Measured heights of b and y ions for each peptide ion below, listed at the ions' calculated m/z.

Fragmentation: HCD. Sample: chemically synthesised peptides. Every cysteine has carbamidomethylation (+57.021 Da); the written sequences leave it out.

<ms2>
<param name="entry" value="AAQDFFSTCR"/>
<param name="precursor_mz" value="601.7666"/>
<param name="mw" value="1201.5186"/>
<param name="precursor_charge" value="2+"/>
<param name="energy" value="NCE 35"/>
<mass_to_charge>143.081 175.119 271.140 335.150 335.652 386.167 409.187 436.197 523.229 530.729 533.235 670.298 680.304 817.366 932.393 1060.452 1131.489</mass_to_charge>
<height>28 15 10 12 1 13 1 22 90 1 3 100 1 80 97 18 2</height>
<ann>"b_2" "y_1" "b_3" "y_2" "y_5++" "b_4" "y_6++" "y_3" "y_4" "y_8++" "b_5" "y_5" "b_6" "y_6" "y_7" "y_8" "y_9"</ann>
</ms2>

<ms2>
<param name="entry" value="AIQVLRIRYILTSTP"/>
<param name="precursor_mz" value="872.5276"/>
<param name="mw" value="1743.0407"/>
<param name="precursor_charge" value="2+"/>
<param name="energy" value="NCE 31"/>
<mass_to_charge>116.071 185.128 217.118 313.187 412.255 475.817 666.904 670.432 681.441 720.956 764.472 814.996 950.626</mass_to_charge>
<height>77 29 34 62 26 17 15 17 18 19 31 100 15</height>
<ann>"y_1" "b_2" "y_2" "b_3" "b_4" "b_8++" "y_11++" "b_11++" "b_6" "b_12++" "b_13++" "b_14++" "b_8"</ann>
</ms2>

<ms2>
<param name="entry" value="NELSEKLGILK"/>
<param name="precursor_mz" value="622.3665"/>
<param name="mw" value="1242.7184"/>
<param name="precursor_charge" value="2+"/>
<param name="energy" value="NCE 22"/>
<mass_to_charge>147.113 244.093 260.197 357.177 373.281 430.302 444.209 444.282 492.772 500.824 543.386 565.345 573.251 671.481 800.524 814.430 871.452 887.556 984.536 1000.640 1097.620</mass_to_charge>
<height>32 98 30 53 4 17 11 4 4 100 16 23 8 21 20 7 6 88 25 52 24</height>
<ann>"y_1" "b_2" "y_2" "b_3" "y_3" "y_4" "b_4" "y_8++" "b_9++" "y_9++" "y_5" "y_10++" "b_5" "y_6" "y_7" "b_7" "b_8" "y_8" "b_9" "y_9" "b_10"</ann>
</ms2>

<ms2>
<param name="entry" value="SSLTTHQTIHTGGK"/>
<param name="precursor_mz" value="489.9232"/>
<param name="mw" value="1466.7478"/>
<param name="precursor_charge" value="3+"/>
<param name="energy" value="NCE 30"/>
<mass_to_charge>131.081 147.113 175.071 204.134 261.156 362.203 489.759 490.251 499.262 540.283 590.807 647.349 690.865 713.394 841.453</mass_to_charge>
<height>18 11 36 10 7 22 82 100 22 32 93 71 30 13 17</height>
<ann>"y_3++" "y_1" "b_2" "y_2" "y_3" "y_4" "y_9++" "b_5" "y_5" "y_10++" "y_11++" "y_12++" "y_13++" "y_7" "y_8"</ann>
</ms2>

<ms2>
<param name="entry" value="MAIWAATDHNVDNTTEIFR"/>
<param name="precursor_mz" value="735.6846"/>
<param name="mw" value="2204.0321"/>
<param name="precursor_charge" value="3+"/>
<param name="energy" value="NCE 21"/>
<mass_to_charge>203.085 316.169 502.248 573.285 644.323 665.362 673.328 730.842 766.409 781.366 816.884 852.403 880.452 945.442 995.479 1001.984 1037.503 1210.567</mass_to_charge>
<height>33 23 8 9 5 5 5 10 5 16 49 58 5 100 10 31 24 5</height>
<ann>"b_2" "b_3" "b_4" "b_5" "b_6" "y_5" "y_11++" "y_12++" "y_6" "y_13++" "y_14++" "y_15++" "y_7" "y_16++" "y_8" "y_17++" "y_18++" "b_11"</ann>
</ms2>

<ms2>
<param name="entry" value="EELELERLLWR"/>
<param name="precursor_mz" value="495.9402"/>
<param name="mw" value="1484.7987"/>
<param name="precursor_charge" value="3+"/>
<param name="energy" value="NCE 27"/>
<mass_to_charge>175.119 237.645 259.092 294.187 361.198 372.177 372.237 436.759 450.227 474.282 493.301 557.822 563.311 587.366 614.364 678.885</mass_to_charge>
<height>2 1 5 1 7 1 10 27 1 4 98 100 1 2 73 6</height>
<ann>"y_1" "y_3++" "b_2" "y_4++" "y_2" "b_3" "y_5++" "y_6++" "b_7++" "y_3" "y_7++" "y_8++" "b_9++" "y_4" "y_9++" "y_10++"</ann>
</ms2>

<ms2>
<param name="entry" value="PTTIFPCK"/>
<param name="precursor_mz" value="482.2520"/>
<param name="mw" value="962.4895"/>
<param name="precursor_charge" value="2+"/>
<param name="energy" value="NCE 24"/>
<mass_to_charge>147.113 199.108 300.155 307.143 332.678 383.202 404.196 413.239 433.726 551.265 560.308 657.361 664.349 765.396 817.391 866.444</mass_to_charge>
<height>15 73 16 7 2 2 78 15 3 56 13 2 27 100 2 65</height>
<ann>"y_1" "b_2" "b_3" "y_2" "y_5++" "y_6++" "y_3" "b_4" "y_7++" "y_4" "b_5" "b_6" "y_5" "y_6" "b_7" "y_7"</ann>
</ms2>